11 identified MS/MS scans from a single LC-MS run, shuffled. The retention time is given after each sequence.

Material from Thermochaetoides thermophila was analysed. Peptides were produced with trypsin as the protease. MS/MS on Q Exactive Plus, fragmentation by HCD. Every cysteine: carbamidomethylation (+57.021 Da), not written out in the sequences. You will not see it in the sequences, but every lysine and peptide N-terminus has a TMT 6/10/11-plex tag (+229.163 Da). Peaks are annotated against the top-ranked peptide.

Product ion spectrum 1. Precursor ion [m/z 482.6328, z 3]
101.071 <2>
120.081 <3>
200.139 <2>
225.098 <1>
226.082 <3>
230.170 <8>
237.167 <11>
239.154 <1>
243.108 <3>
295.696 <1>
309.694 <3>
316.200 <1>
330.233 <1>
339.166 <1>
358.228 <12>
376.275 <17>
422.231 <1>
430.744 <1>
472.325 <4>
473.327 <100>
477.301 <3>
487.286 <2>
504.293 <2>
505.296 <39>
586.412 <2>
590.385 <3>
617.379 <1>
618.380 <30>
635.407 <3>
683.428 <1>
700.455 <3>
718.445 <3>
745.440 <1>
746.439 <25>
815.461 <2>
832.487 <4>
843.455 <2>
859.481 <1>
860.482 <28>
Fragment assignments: {"y1": 376.275, "y2": 473.327, "y2++": 237.167, "y3": 586.412, "y4": 700.455, "b1": 358.228, "b2": 505.296, "b3": 618.380, "b4": 746.439, "b5": 860.482, "y4-NH3": 683.428, "b2-H2O": 487.286, "b5-NH3": 843.455, "a1": 330.233, "a2": 477.301, "a3": 590.385, "a4": 718.445, "a5": 832.487, "int QN": 243.108, "imm Q": 101.071, "imm F": 120.081, "whole tag": 230.170}
First choice: QFLQNLPK (high)
tR = 25.0 min

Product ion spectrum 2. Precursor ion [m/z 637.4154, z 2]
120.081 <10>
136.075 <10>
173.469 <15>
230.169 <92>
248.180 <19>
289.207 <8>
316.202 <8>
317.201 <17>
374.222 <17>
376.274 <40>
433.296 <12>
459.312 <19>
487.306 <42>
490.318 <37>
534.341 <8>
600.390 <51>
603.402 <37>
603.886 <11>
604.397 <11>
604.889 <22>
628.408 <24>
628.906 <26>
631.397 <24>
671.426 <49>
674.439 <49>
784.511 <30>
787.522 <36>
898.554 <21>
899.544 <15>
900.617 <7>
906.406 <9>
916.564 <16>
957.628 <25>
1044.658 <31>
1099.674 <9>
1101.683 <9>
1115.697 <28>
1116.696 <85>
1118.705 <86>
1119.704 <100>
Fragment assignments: {"y1": 376.274, "y2": 490.318, "y3": 603.402, "y4": 674.439, "y5": 787.522, "y7": 957.628, "b1": 317.201, "b2": 374.222, "b3": 487.306, "b4": 600.390, "b5": 671.426, "b6": 784.511, "b7": 898.554, "a1": 289.207, "a3": 459.312, "precursor-H2O++": 628.408, "precursor-NH3++": 628.906, "whole tag": 230.169}
First choice: SGLLALNK (high)
tR = 22.9 min

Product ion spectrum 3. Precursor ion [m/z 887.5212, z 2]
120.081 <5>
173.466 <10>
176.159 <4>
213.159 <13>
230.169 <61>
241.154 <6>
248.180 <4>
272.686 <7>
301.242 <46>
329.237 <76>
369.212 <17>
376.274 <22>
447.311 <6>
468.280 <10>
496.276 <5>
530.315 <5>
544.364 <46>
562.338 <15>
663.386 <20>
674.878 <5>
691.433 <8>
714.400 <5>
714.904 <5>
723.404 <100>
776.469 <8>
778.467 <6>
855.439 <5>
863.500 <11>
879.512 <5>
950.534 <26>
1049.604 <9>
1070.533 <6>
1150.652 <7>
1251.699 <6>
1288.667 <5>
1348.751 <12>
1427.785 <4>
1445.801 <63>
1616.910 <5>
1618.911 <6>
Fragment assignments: {"y1": 376.274, "y3": 562.338, "y4": 663.386, "y5": 776.469, "y6": 863.500, "y7": 950.534, "y8": 1049.604, "y9": 1150.652, "y10": 1251.699, "y11": 1348.751, "y11++": 674.878, "y12": 1445.801, "y12++": 723.404, "b1": 329.237, "y12-H2O": 1427.785, "y12-H2O++": 714.400, "a1": 301.242, "int PPTTV": 496.276, "whole tag": 230.169, "y12-H2O++ M+1": 714.904}
First choice: VPPTTVSSITGEK (high)
tR = 20.3 min

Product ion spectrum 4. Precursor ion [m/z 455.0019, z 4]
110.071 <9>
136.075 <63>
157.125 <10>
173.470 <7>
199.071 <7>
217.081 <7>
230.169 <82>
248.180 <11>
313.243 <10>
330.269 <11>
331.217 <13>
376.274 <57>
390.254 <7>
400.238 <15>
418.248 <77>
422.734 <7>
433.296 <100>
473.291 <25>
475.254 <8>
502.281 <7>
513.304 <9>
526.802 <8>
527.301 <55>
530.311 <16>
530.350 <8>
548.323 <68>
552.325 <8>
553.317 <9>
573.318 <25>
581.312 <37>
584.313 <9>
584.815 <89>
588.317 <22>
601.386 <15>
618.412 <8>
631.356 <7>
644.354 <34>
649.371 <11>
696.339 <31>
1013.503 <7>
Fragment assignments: {"y1": 376.274, "y2": 433.296, "y3": 548.323, "y4": 649.371, "b1": 331.217, "b2": 418.248, "b3": 581.312, "b4": 696.339, "b5++": 527.301, "b6++": 584.815, "y3-H2O": 530.311, "y4-H2O": 631.356, "y6-H2O++": 552.325, "b2-H2O": 400.238, "a2": 390.254, "a3": 553.317, "int DT-H2O": 199.071, "int DT": 217.081, "int DK": 473.291, "int DKD": 588.317, "imm Y": 136.075, "whole tag": 230.169}
First choice: TSYDKDTDGK (high)
tR = 11.1 min

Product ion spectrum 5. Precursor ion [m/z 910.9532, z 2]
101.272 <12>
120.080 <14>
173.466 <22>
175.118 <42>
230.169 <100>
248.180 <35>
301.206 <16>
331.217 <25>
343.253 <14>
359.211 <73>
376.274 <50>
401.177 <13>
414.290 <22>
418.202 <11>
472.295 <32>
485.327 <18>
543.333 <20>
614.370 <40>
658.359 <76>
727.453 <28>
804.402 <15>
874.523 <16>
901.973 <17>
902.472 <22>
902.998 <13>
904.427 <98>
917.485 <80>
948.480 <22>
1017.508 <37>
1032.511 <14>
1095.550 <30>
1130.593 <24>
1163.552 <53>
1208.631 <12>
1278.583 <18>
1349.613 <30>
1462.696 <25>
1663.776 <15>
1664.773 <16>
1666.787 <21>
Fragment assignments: {"y1": 175.118, "y4": 418.202, "y7": 804.402, "y8": 917.485, "y9": 1032.511, "y10": 1163.552, "y11": 1278.583, "y12": 1349.613, "y13": 1462.696, "b1": 359.211, "b2": 472.295, "b3": 543.333, "b4": 658.359, "b6": 904.427, "b7": 1017.508, "b8": 1130.593, "y4-NH3": 401.177, "a1": 331.217, "whole tag": 230.169}
First choice: ELADMDILCIGGER (high)
tR = 31.7 min

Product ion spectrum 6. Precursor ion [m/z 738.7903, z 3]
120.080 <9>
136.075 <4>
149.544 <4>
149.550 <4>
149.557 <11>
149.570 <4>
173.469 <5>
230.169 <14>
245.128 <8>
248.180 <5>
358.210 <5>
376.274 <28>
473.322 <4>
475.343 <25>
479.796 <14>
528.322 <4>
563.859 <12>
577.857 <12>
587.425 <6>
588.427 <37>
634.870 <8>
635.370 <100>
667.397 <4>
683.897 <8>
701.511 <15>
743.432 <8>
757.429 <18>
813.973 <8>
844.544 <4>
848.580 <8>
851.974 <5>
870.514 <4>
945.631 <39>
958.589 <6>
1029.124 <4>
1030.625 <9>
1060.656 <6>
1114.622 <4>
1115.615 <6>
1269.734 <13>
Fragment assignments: {"y1": 376.274, "y2": 475.343, "y3": 588.427, "y4": 701.511, "y5": 848.580, "y6": 945.631, "y6++": 473.322, "y7": 1060.656, "b1": 587.425, "b3": 844.544, "b5": 958.589, "b5++": 479.796, "b6++": 528.322, "b7++": 577.857, "b8": 1269.734, "b8++": 635.370, "b9++": 683.897, "b10++": 757.429, "b11++": 813.973, "b12++": 870.514, "int PF": 245.128, "int PFI": 358.210, "imm F": 120.080, "whole tag": 230.169}
First choice: KAWGGPVDPFILVK (high)
tR = 32.0 min

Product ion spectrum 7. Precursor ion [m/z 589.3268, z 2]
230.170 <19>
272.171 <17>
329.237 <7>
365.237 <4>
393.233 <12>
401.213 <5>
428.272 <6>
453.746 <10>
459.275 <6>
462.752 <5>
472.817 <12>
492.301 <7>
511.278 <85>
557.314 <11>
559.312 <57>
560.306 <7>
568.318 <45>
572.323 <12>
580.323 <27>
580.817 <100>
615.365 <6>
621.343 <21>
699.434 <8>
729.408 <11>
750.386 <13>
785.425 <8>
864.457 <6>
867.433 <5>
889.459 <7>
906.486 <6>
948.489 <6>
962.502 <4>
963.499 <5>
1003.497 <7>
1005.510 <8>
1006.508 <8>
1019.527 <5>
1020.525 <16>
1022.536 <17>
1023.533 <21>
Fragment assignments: {"y2": 272.171, "y3": 428.272, "y4": 557.314, "y6": 785.425, "b1": 393.233, "b2": 492.301, "b3": 621.343, "b4": 750.386, "b5": 906.486, "b5++": 453.746, "b5-NH3": 889.459, "a1": 365.237, "precursor-H2O++": 580.323, "precursor-NH3++": 580.817, "whole tag": 230.170}
First choice: YVEERPR (high)
tR = 8.1 min

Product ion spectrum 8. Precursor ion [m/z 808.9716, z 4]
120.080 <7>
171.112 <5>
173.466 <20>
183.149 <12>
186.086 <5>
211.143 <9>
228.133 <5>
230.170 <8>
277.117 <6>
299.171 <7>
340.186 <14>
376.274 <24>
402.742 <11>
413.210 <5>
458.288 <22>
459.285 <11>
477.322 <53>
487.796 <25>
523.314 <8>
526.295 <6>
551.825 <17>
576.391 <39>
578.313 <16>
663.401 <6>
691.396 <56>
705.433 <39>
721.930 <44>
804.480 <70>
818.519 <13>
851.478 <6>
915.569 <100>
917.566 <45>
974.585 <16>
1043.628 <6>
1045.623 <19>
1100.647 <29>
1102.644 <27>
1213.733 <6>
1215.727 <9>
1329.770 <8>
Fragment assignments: {"y1": 376.274, "y2": 477.322, "y3": 576.391, "y4": 705.433, "y5": 818.519, "y6": 915.569, "y6++": 458.288, "y7": 1043.628, "y8": 1100.647, "y9": 1213.733, "b3": 578.313, "b4": 691.396, "b5": 804.480, "b6": 917.566, "b7": 974.585, "b8": 1045.623, "b9": 1102.644, "b10": 1215.727, "b11": 1329.770, "a4": 663.401, "int LG": 171.112, "int PL-CO": 183.149, "int GQ": 186.086, "int PL": 211.143, "int NL": 228.133, "int FE": 277.117, "int LGQ": 299.171, "int PLE": 340.186, "imm F": 120.080, "whole tag": 230.170}
First choice: FSNLLLGAGLNLFEVTTLGQPLEVTK (high)
tR = 38.5 min

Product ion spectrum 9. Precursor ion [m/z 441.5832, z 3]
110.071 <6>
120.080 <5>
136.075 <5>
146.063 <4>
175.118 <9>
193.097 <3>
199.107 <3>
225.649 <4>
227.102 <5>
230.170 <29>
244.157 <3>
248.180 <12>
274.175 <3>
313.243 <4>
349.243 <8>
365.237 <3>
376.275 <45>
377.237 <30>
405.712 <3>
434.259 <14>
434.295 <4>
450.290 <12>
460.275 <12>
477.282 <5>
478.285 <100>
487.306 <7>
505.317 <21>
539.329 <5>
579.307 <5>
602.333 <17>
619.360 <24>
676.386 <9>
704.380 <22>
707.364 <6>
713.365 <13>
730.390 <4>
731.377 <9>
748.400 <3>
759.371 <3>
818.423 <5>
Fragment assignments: {"y1": 376.275, "y2": 505.317, "y3": 619.360, "y4": 748.400, "b1": 377.237, "b2": 478.285, "b4": 704.380, "b5": 818.423, "y2-H2O": 487.306, "y2-H2O++": 244.157, "y3-NH3": 602.333, "y4-H2O": 730.390, "y4-NH3": 731.377, "b2-H2O": 460.275, "a1": 349.243, "a2": 450.290, "a4": 676.386, "int TP": 199.107, "int PE": 227.102, "imm F": 120.080, "whole tag": 230.170}
First choice: FTPENEK (high)
tR = 15.3 min

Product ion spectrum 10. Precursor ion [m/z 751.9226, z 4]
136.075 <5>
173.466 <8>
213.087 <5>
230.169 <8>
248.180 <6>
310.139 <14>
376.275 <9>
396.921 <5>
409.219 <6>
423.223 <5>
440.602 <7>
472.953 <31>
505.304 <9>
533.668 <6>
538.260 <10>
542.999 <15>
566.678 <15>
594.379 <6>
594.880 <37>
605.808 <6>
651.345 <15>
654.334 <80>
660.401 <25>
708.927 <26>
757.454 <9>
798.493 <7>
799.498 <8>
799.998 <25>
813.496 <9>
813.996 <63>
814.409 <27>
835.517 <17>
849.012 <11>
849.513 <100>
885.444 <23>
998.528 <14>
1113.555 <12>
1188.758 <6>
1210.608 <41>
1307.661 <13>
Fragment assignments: {"y3": 409.219, "y4": 538.260, "y5": 651.345, "y6": 814.409, "y7": 885.444, "y8": 998.528, "y9": 1113.555, "y10": 1210.608, "y10++": 605.808, "y11": 1307.661, "y11++": 654.334, "b4": 1188.758, "b4++": 594.880, "b4+++": 396.921, "b5++": 660.401, "b5+++": 440.602, "b6++": 708.927, "b6+++": 472.953, "b7++": 757.454, "b7+++": 505.304, "b8++": 813.996, "b8+++": 542.999, "b9++": 849.513, "b9+++": 566.678, "int PD": 213.087, "int PPD": 310.139, "int PPDL": 423.223, "imm Y": 136.075, "whole tag": 230.169}
First choice: KKEDMPPLAPPDLAYIEFSR (high)
tR = 28.4 min

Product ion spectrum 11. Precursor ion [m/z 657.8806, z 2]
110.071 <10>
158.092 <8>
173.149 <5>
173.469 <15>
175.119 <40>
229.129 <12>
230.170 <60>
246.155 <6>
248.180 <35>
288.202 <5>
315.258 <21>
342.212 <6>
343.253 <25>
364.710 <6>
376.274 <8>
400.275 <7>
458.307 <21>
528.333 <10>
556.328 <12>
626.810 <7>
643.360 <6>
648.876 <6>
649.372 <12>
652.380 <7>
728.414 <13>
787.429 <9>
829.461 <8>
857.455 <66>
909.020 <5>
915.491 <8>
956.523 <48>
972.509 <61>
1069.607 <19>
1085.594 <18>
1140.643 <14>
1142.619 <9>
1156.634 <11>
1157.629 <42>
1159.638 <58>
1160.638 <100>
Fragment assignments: {"y1": 175.119, "y2": 246.155, "y4": 458.307, "y7": 787.429, "y8": 915.491, "y9": 972.509, "b1": 343.253, "b2": 400.275, "b3": 528.333, "b5": 728.414, "b6": 857.455, "b7": 956.523, "b8": 1069.607, "b9": 1140.643, "y1-NH3": 158.092, "y2-NH3": 229.129, "y3-NH3": 342.212, "a1": 315.258, "a6": 829.461, "precursor-H2O++": 648.876, "precursor-NH3++": 649.372, "whole tag": 230.170}
First choice: IGQEAEVIAR (high)
tR = 18.0 min